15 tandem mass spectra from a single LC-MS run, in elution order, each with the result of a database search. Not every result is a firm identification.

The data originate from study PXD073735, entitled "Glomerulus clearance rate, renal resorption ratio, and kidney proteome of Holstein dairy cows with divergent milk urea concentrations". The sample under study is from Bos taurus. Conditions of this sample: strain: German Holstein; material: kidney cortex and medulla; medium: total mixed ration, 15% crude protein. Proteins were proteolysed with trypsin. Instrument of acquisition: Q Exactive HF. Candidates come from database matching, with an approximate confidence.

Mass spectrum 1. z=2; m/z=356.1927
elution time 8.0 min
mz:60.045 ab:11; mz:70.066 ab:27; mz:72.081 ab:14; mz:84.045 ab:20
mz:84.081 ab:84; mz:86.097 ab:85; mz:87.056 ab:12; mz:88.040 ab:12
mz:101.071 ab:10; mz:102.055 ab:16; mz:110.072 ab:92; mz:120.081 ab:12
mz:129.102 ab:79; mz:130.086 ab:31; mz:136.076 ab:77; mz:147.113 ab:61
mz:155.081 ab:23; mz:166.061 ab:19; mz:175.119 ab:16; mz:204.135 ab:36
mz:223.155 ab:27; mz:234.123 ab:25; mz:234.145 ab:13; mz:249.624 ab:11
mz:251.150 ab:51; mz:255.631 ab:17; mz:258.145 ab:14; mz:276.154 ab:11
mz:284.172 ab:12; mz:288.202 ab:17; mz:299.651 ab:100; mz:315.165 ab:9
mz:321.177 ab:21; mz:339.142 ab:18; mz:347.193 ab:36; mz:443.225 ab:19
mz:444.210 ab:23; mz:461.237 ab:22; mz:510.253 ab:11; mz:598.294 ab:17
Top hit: no peptide assigned
Observed mass: 710.371 Da

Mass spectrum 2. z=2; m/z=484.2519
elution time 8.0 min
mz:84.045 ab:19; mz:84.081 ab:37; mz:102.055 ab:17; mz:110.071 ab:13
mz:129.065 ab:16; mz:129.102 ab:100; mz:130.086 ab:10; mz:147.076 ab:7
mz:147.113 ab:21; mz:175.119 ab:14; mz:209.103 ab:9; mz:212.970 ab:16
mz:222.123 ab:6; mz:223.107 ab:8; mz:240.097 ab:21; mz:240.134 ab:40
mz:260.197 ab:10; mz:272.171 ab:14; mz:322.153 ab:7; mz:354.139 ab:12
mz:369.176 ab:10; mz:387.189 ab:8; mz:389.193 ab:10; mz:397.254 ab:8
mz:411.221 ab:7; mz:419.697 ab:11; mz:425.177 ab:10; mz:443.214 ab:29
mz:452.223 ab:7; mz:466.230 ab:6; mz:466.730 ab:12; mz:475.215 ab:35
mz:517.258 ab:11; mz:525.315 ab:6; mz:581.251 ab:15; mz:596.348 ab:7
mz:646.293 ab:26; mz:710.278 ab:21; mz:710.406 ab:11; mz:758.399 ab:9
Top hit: EQNAQHIK
Estimated confidence: near certain
Mods: none; Molecular formula: C40H66N14O14; Precursor error: +1.0 ppm; From protein: peptidylprolyl isomerase (FKBP15, A0AAA9TG77); Location: 857-864; Observed mass: 966.489 Da; Order not shown by the fragments: E1-Q2
Fragment assignments:
mz:84.045 ab:19 "Imm-E-H2O"; mz:84.081 ab:37 "Imm-K-NH3"; mz:102.055 ab:17 "a1"; mz:110.071 ab:13 "Imm-H"
mz:129.065 ab:16 "n/a"; mz:129.102 ab:100 "y1-H2O"; mz:130.086 ab:10 "y1-NH3"; mz:147.076 ab:7 "n/a"
mz:147.113 ab:21 "y1"; mz:175.119 ab:14 "n/a"; mz:209.103 ab:9 "n/a"; mz:212.970 ab:16 "n/a"
mz:222.123 ab:6 "n/a"; mz:223.107 ab:8 "n/a"; mz:240.097 ab:21 "b2-H2O"; mz:240.134 ab:40 "n/a"
mz:260.197 ab:10 "y2"; mz:272.171 ab:14 "n/a"; mz:322.153 ab:7 "n/a"; mz:354.139 ab:12 "b3-H2O"
mz:369.176 ab:10 "n/a"; mz:387.189 ab:8 "n/a"; mz:389.193 ab:10 "n/a"; mz:397.254 ab:8 "y3"
mz:411.221 ab:7 "y7-NH3 2+"; mz:419.697 ab:11 "n/a"; mz:425.177 ab:10 "b4-H2O"; mz:443.214 ab:29 "n/a"
mz:452.223 ab:7 "n/a"; mz:466.230 ab:6 "n/a"; mz:466.730 ab:12 "n/a"; mz:475.215 ab:35 "n/a"
mz:517.258 ab:11 "n/a"; mz:525.315 ab:6 "y4"; mz:581.251 ab:15 "n/a"; mz:596.348 ab:7 "y5"
mz:646.293 ab:26 "n/a"; mz:710.278 ab:21 "n/a"; mz:710.406 ab:11 "y6"; mz:758.399 ab:9 "n/a"

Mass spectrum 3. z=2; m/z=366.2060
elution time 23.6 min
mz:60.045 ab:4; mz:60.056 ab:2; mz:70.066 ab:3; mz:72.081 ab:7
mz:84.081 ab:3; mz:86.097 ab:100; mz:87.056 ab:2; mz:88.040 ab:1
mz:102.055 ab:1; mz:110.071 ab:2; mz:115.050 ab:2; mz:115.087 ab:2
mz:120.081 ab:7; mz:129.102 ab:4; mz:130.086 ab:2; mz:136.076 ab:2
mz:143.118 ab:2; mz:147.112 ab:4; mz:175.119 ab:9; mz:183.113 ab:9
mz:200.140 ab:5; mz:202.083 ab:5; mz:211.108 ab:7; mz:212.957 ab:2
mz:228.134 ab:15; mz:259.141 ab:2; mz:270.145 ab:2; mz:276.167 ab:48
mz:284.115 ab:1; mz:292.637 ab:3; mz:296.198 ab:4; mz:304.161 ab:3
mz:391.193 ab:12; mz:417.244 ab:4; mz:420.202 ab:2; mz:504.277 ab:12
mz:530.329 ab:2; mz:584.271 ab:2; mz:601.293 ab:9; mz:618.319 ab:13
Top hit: LGGLDTR
Estimated confidence: likely
Observed mass: 730.397 Da
Fragment assignments:
mz:60.045 ab:4 "n/a"; mz:60.056 ab:2 "n/a"; mz:70.066 ab:3 "n/a"; mz:72.081 ab:7 "n/a"
mz:84.081 ab:3 "n/a"; mz:86.097 ab:100 "Imm-L/I"; mz:87.056 ab:2 "int GG-CO"; mz:88.040 ab:1 "Imm-D"
mz:102.055 ab:1 "n/a"; mz:110.071 ab:2 "n/a"; mz:115.050 ab:2 "int GG"; mz:115.087 ab:2 "n/a"
mz:120.081 ab:7 "n/a"; mz:129.102 ab:4 "n/a"; mz:130.086 ab:2 "n/a"; mz:136.076 ab:2 "n/a"
mz:143.118 ab:2 "a2"; mz:147.112 ab:4 "n/a"; mz:175.119 ab:9 "y1"; mz:183.113 ab:9 "n/a"
mz:200.140 ab:5 "a3"; mz:202.083 ab:5 "n/a"; mz:211.108 ab:7 "n/a"; mz:212.957 ab:2 "n/a"
mz:228.134 ab:15 "b3"; mz:259.141 ab:2 "y2-NH3"; mz:270.145 ab:2 "n/a"; mz:276.167 ab:48 "y2"
mz:284.115 ab:1 "n/a"; mz:292.637 ab:3 "n/a"; mz:296.198 ab:4 "n/a"; mz:304.161 ab:3 "n/a"
mz:391.193 ab:12 "y3"; mz:417.244 ab:4 "n/a"; mz:420.202 ab:2 "n/a"; mz:504.277 ab:12 "y4"
mz:530.329 ab:2 "n/a"; mz:584.271 ab:2 "n/a"; mz:601.293 ab:9 "y6-NH3"; mz:618.319 ab:13 "y6"

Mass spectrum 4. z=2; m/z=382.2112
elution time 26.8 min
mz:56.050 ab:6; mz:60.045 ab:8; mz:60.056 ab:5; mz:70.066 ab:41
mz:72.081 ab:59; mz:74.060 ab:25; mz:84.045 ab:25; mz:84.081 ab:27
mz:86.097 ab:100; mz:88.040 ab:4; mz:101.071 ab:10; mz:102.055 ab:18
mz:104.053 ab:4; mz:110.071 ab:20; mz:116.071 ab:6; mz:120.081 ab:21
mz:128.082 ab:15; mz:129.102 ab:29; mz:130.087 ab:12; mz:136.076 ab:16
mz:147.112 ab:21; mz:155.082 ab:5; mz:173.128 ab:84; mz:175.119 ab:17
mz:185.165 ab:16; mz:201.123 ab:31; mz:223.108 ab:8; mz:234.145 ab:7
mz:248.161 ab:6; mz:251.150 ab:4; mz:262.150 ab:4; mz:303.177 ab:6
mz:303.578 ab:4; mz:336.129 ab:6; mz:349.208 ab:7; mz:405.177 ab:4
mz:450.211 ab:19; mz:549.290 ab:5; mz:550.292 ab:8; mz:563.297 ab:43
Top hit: TVIGMSR
Estimated confidence: toss-up
Observed mass: 762.408 Da
Fragment assignments:
mz:56.050 ab:6 "n/a"; mz:60.045 ab:8 "Imm-S"; mz:60.056 ab:5 "n/a"; mz:70.066 ab:41 "n/a"
mz:72.081 ab:59 "Imm-V"; mz:74.060 ab:25 "a1"; mz:84.045 ab:25 "n/a"; mz:84.081 ab:27 "n/a"
mz:86.097 ab:100 "Imm-L/I"; mz:88.040 ab:4 "n/a"; mz:101.071 ab:10 "n/a"; mz:102.055 ab:18 "n/a"
mz:104.053 ab:4 "Imm-M"; mz:110.071 ab:20 "n/a"; mz:116.071 ab:6 "n/a"; mz:120.081 ab:21 "n/a"
mz:128.082 ab:15 "n/a"; mz:129.102 ab:29 "n/a"; mz:130.087 ab:12 "n/a"; mz:136.076 ab:16 "n/a"
mz:147.112 ab:21 "n/a"; mz:155.082 ab:5 "n/a"; mz:173.128 ab:84 "a2"; mz:175.119 ab:17 "y1"
mz:185.165 ab:16 "n/a"; mz:201.123 ab:31 "b2"; mz:223.108 ab:8 "n/a"; mz:234.145 ab:7 "n/a"
mz:248.161 ab:6 "n/a"; mz:251.150 ab:4 "n/a"; mz:262.150 ab:4 "y2"; mz:303.177 ab:6 "n/a"
mz:303.578 ab:4 "n/a"; mz:336.129 ab:6 "n/a"; mz:349.208 ab:7 "n/a"; mz:405.177 ab:4 "n/a"
mz:450.211 ab:19 "y4"; mz:549.290 ab:5 "n/a"; mz:550.292 ab:8 "n/a"; mz:563.297 ab:43 "y5"

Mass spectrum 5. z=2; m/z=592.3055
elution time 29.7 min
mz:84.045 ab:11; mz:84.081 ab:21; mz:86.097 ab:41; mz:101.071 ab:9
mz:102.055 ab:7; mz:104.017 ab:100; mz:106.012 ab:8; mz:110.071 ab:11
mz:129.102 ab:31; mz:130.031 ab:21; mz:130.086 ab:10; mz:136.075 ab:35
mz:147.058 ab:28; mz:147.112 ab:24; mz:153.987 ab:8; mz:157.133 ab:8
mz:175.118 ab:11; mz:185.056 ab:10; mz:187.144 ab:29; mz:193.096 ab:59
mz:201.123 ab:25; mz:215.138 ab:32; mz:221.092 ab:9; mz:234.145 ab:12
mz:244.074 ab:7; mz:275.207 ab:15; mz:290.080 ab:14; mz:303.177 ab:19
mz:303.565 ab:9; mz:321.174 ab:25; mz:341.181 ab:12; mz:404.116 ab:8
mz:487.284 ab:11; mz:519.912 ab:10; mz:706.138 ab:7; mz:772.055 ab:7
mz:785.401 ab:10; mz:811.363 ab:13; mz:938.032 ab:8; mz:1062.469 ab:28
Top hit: no peptide assigned
Observed mass: 1182.596 Da

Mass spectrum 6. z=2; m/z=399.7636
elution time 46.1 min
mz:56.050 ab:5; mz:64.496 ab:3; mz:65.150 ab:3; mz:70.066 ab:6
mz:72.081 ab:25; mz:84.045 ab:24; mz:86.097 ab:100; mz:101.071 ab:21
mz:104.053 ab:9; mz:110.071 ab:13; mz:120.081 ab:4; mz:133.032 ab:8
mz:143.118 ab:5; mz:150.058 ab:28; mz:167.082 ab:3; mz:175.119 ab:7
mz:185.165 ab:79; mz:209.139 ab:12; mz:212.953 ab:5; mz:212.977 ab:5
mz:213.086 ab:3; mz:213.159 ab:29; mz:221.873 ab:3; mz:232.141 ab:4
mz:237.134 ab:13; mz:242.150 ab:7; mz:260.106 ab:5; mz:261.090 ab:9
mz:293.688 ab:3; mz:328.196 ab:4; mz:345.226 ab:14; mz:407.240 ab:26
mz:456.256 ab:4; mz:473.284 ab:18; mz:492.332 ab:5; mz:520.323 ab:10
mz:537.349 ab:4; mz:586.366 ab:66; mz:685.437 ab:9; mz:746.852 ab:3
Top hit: LVLQIGR
Estimated confidence: very likely
Other candidates: LVLQLGR [long shot]
Mods: none; Molecular formula: C36H67N11O9; Precursor error: +0.4 ppm; Observed mass: 797.513 Da; Order not shown by the fragments: none
Fragment assignments under the best match:
mz:56.050 ab:5 "n/a"; mz:64.496 ab:3 "n/a"; mz:65.150 ab:3 "n/a"; mz:70.066 ab:6 "n/a"
mz:72.081 ab:25 "Imm-V"; mz:84.045 ab:24 "Imm-Q-NH3"; mz:86.097 ab:100 "Imm-L/I"; mz:101.071 ab:21 "Imm-Q"
mz:104.053 ab:9 "n/a"; mz:110.071 ab:13 "n/a"; mz:120.081 ab:4 "n/a"; mz:133.032 ab:8 "n/a"
mz:143.118 ab:5 "n/a"; mz:150.058 ab:28 "n/a"; mz:167.082 ab:3 "n/a"; mz:175.119 ab:7 "y1"
mz:185.165 ab:79 "a2"; mz:209.139 ab:12 "n/a"; mz:212.953 ab:5 "n/a"; mz:212.977 ab:5 "n/a"
mz:213.086 ab:3 "n/a"; mz:213.159 ab:29 "b2"; mz:221.873 ab:3 "n/a"; mz:232.141 ab:4 "y2"
mz:237.134 ab:13 "n/a"; mz:242.150 ab:7 "int LQ"; mz:260.106 ab:5 "n/a"; mz:261.090 ab:9 "n/a"
mz:293.688 ab:3 "y5 2+"; mz:328.196 ab:4 "y3-NH3"; mz:345.226 ab:14 "y3"; mz:407.240 ab:26 "n/a"
mz:456.256 ab:4 "y4-NH3"; mz:473.284 ab:18 "y4"; mz:492.332 ab:5 "n/a"; mz:520.323 ab:10 "n/a"
mz:537.349 ab:4 "n/a"; mz:586.366 ab:66 "y5"; mz:685.437 ab:9 "y6"; mz:746.852 ab:3 "n/a"

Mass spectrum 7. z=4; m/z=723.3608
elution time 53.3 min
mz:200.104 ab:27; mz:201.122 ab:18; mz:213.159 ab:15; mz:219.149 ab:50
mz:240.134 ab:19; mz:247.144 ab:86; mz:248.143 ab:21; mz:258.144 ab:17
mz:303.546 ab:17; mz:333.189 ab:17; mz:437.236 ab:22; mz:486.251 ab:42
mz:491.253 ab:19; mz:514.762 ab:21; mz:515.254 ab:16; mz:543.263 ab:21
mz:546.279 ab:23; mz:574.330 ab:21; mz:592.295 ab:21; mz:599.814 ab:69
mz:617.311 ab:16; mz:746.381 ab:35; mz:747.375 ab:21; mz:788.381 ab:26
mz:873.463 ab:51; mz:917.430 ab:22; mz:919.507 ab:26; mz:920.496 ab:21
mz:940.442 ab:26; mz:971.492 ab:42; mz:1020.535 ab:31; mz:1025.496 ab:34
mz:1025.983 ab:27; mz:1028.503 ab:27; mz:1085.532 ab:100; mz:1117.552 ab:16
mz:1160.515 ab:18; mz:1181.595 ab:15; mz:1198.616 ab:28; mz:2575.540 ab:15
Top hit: unassigned
Observed mass: 2889.414 Da
A peptide near this m/z would explain some peaks: LSGAQAQALGLVNHAVAQNEEGNAAYHR (4+, m/z 723.11): b2 201.122, b3 258.144, y4 546.279, y5 617.311, y7 788.381, y10 1160.515

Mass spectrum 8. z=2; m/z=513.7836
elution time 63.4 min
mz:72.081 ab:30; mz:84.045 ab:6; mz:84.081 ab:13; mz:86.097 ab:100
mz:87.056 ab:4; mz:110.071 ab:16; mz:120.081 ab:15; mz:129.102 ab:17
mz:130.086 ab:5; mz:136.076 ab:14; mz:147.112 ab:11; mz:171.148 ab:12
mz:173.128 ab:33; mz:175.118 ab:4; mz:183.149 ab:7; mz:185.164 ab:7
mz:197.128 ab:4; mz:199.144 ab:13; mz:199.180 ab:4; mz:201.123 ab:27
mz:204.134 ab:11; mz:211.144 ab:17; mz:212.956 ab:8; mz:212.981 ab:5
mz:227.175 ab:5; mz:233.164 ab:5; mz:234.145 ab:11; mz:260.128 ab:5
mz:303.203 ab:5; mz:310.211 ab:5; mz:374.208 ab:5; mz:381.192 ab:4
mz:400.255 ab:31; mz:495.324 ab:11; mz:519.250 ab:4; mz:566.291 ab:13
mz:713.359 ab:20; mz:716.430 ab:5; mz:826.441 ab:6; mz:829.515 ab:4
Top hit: TVISDHINK
Estimated confidence: toss-up
Observed mass: 1025.553 Da
Fragment assignments:
mz:72.081 ab:30 "Imm-V"; mz:84.045 ab:6 "n/a"; mz:84.081 ab:13 "Imm-K-NH3"; mz:86.097 ab:100 "Imm-L/I"
mz:87.056 ab:4 "Imm-N"; mz:110.071 ab:16 "Imm-H"; mz:120.081 ab:15 "n/a"; mz:129.102 ab:17 "y1-H2O"
mz:130.086 ab:5 "y1-NH3"; mz:136.076 ab:14 "n/a"; mz:147.112 ab:11 "y1"; mz:171.148 ab:12 "n/a"
mz:173.128 ab:33 "a2"; mz:175.118 ab:4 "n/a"; mz:183.149 ab:7 "n/a"; mz:185.164 ab:7 "n/a"
mz:197.128 ab:4 "n/a"; mz:199.144 ab:13 "n/a"; mz:199.180 ab:4 "n/a"; mz:201.123 ab:27 "b2"
mz:204.134 ab:11 "n/a"; mz:211.144 ab:17 "n/a"; mz:212.956 ab:8 "n/a"; mz:212.981 ab:5 "n/a"
mz:227.175 ab:5 "n/a"; mz:233.164 ab:5 "n/a"; mz:234.145 ab:11 "n/a"; mz:260.128 ab:5 "n/a"
mz:303.203 ab:5 "n/a"; mz:310.211 ab:5 "n/a"; mz:374.208 ab:5 "n/a"; mz:381.192 ab:4 "n/a"
mz:400.255 ab:31 "n/a"; mz:495.324 ab:11 "n/a"; mz:519.250 ab:4 "n/a"; mz:566.291 ab:13 "n/a"
mz:713.359 ab:20 "y6"; mz:716.430 ab:5 "n/a"; mz:826.441 ab:6 "y7"; mz:829.515 ab:4 "n/a"

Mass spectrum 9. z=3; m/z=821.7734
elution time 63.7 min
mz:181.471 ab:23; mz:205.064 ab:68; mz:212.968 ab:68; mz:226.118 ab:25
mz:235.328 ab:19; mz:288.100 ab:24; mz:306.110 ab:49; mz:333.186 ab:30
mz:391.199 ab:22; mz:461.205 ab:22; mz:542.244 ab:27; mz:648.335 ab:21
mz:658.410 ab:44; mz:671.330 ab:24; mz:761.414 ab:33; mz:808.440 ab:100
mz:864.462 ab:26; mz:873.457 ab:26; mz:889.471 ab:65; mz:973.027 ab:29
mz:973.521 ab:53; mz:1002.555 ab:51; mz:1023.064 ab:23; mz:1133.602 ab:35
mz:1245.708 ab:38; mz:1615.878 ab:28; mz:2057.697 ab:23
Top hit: unknown
Observed mass: 2462.298 Da

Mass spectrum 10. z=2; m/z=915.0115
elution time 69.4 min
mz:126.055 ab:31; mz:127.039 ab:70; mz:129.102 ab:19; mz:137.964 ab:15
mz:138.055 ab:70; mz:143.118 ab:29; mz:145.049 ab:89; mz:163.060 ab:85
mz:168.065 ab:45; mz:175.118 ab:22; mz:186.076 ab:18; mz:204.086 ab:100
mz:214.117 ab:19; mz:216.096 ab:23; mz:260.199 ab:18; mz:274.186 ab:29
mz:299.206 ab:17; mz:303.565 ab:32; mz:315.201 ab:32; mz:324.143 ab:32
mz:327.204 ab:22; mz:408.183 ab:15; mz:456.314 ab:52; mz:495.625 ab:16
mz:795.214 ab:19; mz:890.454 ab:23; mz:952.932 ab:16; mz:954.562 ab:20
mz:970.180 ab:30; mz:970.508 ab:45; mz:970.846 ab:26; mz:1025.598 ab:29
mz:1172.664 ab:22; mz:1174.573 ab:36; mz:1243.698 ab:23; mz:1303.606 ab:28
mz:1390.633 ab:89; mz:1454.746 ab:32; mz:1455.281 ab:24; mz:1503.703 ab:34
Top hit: VISASQAFAAQEGLPVLK
Estimated confidence: very likely
Mods: none; Molecular formula: C83H137N21O25; Precursor error: -0.5 ppm; From protein: 1-acylglycerol-3-phosphate O-acyltransferase 5 (AGPAT5, A0A3S5ZPU2); Location: 184-201; Observed mass: 1828.008 Da; Order not shown by the fragments: V1-Q6, A10-L14, P15-V16, L17-K18
Fragment assignments:
mz:126.055 ab:31 "n/a"; mz:127.039 ab:70 "n/a"; mz:129.102 ab:19 "y1-H2O"; mz:137.964 ab:15 "n/a"
mz:138.055 ab:70 "n/a"; mz:143.118 ab:29 "n/a"; mz:145.049 ab:89 "n/a"; mz:163.060 ab:85 "n/a"
mz:168.065 ab:45 "n/a"; mz:175.118 ab:22 "n/a"; mz:186.076 ab:18 "n/a"; mz:204.086 ab:100 "n/a"
mz:214.117 ab:19 "n/a"; mz:216.096 ab:23 "n/a"; mz:260.199 ab:18 "y2"; mz:274.186 ab:29 "n/a"
mz:299.206 ab:17 "n/a"; mz:303.565 ab:32 "n/a"; mz:315.201 ab:32 "n/a"; mz:324.143 ab:32 "n/a"
mz:327.204 ab:22 "n/a"; mz:408.183 ab:15 "n/a"; mz:456.314 ab:52 "y4"; mz:495.625 ab:16 "n/a"
mz:795.214 ab:19 "n/a"; mz:890.454 ab:23 "n/a"; mz:952.932 ab:16 "n/a"; mz:954.562 ab:20 "y9"
mz:970.180 ab:30 "n/a"; mz:970.508 ab:45 "n/a"; mz:970.846 ab:26 "n/a"; mz:1025.598 ab:29 "y10"
mz:1172.664 ab:22 "y11"; mz:1174.573 ab:36 "n/a"; mz:1243.698 ab:23 "y12"; mz:1303.606 ab:28 "n/a"
mz:1390.633 ab:89 "n/a"; mz:1454.746 ab:32 "n/a"; mz:1455.281 ab:24 "n/a"; mz:1503.703 ab:34 "n/a"
Further peaks fit a co-eluting peptide: GVGIISEGNETVEDIAAR (2+, m/z 915.46): y1 175.118, b3 214.117, b4 327.204, y11 1174.573, y12 1303.606, y13 1390.633

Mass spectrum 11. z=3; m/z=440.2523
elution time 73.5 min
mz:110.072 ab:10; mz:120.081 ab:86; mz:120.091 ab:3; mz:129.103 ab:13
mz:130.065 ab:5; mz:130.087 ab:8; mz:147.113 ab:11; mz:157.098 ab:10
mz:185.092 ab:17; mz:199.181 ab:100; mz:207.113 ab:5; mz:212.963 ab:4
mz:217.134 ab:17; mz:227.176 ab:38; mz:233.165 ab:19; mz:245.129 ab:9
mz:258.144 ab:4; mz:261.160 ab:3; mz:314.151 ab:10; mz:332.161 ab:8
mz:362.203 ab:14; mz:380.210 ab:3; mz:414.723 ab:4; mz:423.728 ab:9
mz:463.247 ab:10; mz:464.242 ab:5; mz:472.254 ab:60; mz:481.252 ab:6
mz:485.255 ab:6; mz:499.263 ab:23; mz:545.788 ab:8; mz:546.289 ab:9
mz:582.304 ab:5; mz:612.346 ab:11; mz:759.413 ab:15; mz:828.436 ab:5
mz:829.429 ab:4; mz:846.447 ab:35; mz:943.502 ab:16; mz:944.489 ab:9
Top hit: GQAKGLGFSIVGGK
Estimated confidence: toss-up
Observed mass: 1317.735 Da
Fragment assignments:
mz:110.072 ab:10 "n/a"; mz:120.081 ab:86 "Imm-F"; mz:120.091 ab:3 "n/a"; mz:129.103 ab:13 "y1-H2O"
mz:130.065 ab:5 "n/a"; mz:130.087 ab:8 "y1-NH3"; mz:147.113 ab:11 "y1"; mz:157.098 ab:10 "n/a"
mz:185.092 ab:17 "n/a"; mz:199.181 ab:100 "n/a"; mz:207.113 ab:5 "n/a"; mz:212.963 ab:4 "n/a"
mz:217.134 ab:17 "n/a"; mz:227.176 ab:38 "n/a"; mz:233.165 ab:19 "n/a"; mz:245.129 ab:9 "n/a"
mz:258.144 ab:4 "n/a"; mz:261.160 ab:3 "n/a"; mz:314.151 ab:10 "n/a"; mz:332.161 ab:8 "n/a"
mz:362.203 ab:14 "n/a"; mz:380.210 ab:3 "b8 2+"; mz:414.723 ab:4 "b9-H2O 2+"; mz:423.728 ab:9 "b9 2+"
mz:463.247 ab:10 "n/a"; mz:464.242 ab:5 "n/a"; mz:472.254 ab:60 "n/a"; mz:481.252 ab:6 "n/a"
mz:485.255 ab:6 "n/a"; mz:499.263 ab:23 "n/a"; mz:545.788 ab:8 "n/a"; mz:546.289 ab:9 "n/a"
mz:582.304 ab:5 "n/a"; mz:612.346 ab:11 "b7"; mz:759.413 ab:15 "b8"; mz:828.436 ab:5 "b9-H2O"
mz:829.429 ab:4 "n/a"; mz:846.447 ab:35 "b9"; mz:943.502 ab:16 "n/a"; mz:944.489 ab:9 "n/a"

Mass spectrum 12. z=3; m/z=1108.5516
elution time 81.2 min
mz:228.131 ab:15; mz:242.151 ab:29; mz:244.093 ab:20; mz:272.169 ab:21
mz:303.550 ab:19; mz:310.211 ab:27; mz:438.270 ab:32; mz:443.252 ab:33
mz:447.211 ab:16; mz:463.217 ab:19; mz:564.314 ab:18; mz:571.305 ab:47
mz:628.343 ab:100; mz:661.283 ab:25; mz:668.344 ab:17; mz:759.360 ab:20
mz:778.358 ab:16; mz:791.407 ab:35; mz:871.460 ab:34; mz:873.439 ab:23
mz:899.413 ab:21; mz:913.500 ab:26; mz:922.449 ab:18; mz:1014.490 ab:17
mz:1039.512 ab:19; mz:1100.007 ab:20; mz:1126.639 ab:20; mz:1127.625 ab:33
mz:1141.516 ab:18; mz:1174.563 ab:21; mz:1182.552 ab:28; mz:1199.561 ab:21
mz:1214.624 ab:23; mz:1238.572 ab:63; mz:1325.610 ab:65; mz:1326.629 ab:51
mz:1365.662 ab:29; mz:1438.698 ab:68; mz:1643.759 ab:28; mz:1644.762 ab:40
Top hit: unassigned
Observed mass: 3322.633 Da
A peptide near this m/z would explain some peaks: DLYANTVLSGGTTMYPGIADR (2+, m/z 1108.04): b4 463.217, y6 628.343, y7 791.407, y8 922.449, y13 1325.610, y14 1438.698

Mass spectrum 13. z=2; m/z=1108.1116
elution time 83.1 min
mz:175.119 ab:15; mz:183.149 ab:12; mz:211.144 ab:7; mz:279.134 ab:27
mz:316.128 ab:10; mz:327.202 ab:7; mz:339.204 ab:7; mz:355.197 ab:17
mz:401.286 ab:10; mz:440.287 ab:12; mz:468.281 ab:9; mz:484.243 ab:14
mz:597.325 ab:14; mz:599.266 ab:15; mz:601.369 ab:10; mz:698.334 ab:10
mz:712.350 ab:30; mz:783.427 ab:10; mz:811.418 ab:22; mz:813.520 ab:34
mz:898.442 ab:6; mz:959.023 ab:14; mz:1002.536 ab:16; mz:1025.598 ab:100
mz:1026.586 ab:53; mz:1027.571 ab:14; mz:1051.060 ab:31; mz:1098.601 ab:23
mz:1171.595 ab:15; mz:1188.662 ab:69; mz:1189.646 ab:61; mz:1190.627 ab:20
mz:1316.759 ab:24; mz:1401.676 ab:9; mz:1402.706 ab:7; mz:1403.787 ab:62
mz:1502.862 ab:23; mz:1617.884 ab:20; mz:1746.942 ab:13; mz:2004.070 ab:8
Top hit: no peptide assigned
Observed mass: 2214.209 Da

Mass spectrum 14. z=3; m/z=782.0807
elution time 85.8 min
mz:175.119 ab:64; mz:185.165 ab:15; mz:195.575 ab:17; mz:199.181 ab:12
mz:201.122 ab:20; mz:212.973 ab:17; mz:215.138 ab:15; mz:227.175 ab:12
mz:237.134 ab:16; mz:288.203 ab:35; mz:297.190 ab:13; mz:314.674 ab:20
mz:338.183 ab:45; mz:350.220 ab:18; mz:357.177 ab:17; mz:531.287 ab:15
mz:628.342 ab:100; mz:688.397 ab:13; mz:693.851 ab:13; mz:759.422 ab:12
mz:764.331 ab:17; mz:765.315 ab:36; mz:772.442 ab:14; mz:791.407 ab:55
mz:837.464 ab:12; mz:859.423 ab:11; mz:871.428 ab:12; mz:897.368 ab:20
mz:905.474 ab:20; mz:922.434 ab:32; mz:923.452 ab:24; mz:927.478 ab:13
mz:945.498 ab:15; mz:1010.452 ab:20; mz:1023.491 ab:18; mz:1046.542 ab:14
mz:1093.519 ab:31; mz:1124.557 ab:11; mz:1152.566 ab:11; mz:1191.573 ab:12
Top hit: unassigned
Observed mass: 2343.220 Da

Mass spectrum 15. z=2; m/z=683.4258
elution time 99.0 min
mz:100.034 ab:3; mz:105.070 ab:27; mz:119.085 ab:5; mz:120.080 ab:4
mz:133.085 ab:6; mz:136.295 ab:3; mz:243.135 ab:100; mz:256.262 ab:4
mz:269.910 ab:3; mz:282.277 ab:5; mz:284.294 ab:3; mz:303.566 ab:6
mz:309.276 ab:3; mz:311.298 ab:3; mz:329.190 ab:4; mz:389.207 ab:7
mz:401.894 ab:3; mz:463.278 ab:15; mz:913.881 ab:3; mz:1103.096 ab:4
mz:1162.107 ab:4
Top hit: unknown
Observed mass: 1364.837 Da